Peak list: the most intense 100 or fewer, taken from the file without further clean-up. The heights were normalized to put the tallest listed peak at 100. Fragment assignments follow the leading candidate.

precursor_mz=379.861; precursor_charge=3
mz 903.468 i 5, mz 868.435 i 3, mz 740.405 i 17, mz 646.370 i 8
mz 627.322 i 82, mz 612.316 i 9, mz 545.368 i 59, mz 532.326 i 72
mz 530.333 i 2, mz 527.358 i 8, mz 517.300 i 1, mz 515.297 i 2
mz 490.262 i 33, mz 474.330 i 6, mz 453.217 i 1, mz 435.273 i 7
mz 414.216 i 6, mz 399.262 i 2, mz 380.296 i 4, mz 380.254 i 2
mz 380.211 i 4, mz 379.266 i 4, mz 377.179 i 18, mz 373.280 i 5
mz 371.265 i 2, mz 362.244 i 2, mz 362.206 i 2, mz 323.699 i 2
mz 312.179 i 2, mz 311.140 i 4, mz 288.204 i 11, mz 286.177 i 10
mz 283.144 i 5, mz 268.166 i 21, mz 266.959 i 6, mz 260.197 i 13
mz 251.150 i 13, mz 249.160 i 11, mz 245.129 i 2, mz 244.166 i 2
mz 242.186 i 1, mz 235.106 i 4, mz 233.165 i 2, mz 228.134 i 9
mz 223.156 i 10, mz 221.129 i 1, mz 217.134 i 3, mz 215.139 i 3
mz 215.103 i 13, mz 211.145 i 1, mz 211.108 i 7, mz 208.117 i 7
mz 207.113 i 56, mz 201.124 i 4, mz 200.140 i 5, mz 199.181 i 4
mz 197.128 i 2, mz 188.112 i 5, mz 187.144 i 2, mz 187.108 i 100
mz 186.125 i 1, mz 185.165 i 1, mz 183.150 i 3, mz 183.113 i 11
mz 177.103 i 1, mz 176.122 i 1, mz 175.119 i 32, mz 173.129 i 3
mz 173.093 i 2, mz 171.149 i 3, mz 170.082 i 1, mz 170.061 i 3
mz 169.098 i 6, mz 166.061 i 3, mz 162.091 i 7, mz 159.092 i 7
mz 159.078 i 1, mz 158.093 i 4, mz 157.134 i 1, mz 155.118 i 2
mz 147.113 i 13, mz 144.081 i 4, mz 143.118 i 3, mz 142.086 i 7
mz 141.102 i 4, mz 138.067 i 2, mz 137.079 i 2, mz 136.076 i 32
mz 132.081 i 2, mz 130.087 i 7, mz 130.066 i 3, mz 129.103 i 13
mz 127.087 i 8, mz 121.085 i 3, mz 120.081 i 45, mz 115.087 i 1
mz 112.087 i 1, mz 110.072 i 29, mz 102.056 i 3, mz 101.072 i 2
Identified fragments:
110.072	Imm-H
112.087	Imm-R-NH3
120.081	Imm-F
121.085	Imm-F M+1
136.076	Imm-Y
137.079	Imm-Y M+1
158.093	y1-NH3
175.119	y1
176.122	y1 M+1
207.113	a2
208.117	a2 M+1
235.106	b2
377.179	y3
414.216	int(YLH)
490.262	y4
627.322	y5
740.405	y6
903.468	y7
Shortlist:
#1 SFYLHISDR (99%)
Bond coverage: 6 of 8
Protein's organism: Trypanosoma brucei
Observed mass: 1136.561 Da
Residues the ladder does not order: S1-F2, S7-D8

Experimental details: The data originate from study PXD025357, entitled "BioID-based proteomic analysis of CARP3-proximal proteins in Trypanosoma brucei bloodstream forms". The material is from Trypanosoma brucei. Sample details: material: cells; time: bloodstream form. Cleavage enzyme: trypsin. MS instrument: Q Exactive. Fragments with a clear isotope pattern were recalculated as singly charged ions.